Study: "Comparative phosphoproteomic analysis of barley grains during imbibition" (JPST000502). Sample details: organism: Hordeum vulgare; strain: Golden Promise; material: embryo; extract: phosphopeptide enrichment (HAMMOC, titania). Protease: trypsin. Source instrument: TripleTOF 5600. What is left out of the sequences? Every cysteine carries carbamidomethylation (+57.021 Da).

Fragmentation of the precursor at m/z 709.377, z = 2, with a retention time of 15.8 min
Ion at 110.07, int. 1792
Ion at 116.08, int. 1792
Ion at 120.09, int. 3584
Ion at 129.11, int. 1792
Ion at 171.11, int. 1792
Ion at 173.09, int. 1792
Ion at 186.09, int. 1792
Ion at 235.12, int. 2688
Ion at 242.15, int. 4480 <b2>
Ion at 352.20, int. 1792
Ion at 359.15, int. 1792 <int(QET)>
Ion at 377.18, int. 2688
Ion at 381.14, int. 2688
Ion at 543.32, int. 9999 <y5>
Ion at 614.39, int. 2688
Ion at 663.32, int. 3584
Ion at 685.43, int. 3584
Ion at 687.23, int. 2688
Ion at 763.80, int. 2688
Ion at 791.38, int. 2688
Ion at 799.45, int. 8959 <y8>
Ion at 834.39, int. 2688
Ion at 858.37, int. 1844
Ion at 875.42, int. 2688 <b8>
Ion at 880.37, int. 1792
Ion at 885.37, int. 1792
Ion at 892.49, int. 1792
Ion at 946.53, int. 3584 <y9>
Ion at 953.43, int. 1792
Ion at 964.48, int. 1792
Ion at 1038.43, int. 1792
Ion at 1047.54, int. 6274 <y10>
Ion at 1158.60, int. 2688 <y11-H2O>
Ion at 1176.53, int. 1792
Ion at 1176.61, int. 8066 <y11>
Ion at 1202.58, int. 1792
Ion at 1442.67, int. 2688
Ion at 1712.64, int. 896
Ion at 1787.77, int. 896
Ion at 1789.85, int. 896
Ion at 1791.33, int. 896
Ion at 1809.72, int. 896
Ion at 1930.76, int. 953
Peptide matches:
- LQETFNAAPGTLR (high, 90%)
Modifications: none
Explained intensity: 41%
Backbone bonds with an ion: 5 of 12
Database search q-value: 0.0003
Residues the ladder does not order: L1-Q2, N6-A8, P9-R13